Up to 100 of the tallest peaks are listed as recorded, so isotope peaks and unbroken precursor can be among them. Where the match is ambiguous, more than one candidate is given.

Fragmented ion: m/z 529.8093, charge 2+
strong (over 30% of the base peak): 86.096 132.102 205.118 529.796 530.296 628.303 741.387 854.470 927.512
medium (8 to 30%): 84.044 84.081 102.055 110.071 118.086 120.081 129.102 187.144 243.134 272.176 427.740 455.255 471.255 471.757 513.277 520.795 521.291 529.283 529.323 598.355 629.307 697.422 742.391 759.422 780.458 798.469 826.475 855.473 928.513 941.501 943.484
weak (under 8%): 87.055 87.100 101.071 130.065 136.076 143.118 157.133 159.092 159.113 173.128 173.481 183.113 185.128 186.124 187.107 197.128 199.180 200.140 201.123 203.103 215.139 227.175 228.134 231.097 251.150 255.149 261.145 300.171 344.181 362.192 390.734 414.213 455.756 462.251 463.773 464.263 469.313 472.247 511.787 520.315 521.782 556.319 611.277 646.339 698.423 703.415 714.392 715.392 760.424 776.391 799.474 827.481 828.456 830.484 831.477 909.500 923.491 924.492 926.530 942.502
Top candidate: KLNLEVTEL
Reliability: 99%
Mods: none | Elemental formula: C47H83N11O16 | Intensity explained: 31% | Bonds covered: 5 of 8 | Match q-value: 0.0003 | Order not fixed by the main ion series: K1-L4
Peak labels:
132.102 y1
261.145 y2
362.192 y3
469.313 b4
598.355 b5
697.422 b6
798.469 b7
927.512 b8
464.263 b8(2+)
243.134 y2-18
344.181 y3-18
780.458 b7-18
390.734 b7-18(2+)
909.500 b8-18
455.255 b8-18(2+)
84.044 E-18 immonium
84.081 K-17 immonium
86.096 L/I immonium
87.055 N immonium
102.055 E immonium
87.100 L/I immonium 13C
455.756 b8-18(2+) 13C
698.423 b6 13C
799.474 b7 13C
928.513 b8 13C

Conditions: The sample was prepared from Homo sapiens. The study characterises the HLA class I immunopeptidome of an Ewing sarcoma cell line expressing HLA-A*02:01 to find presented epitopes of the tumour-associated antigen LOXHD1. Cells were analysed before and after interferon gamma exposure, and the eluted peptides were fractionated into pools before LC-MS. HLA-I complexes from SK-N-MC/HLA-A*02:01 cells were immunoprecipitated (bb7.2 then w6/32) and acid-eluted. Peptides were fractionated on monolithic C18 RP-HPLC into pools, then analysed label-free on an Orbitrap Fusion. The sample: run type: fraction series; strain: SK-N-MC expressing HLA-A*02:01; material: cells; health: Ewing sarcoma; treatment: interferon gamma; dose: 100 IU/mL; time: 24 h; extract: HLA class I peptides (bb7.2 immunoprecipitation); fraction: 4. Digestion enzyme: none used. Instrument: Orbitrap Fusion (fragmentation by HCD).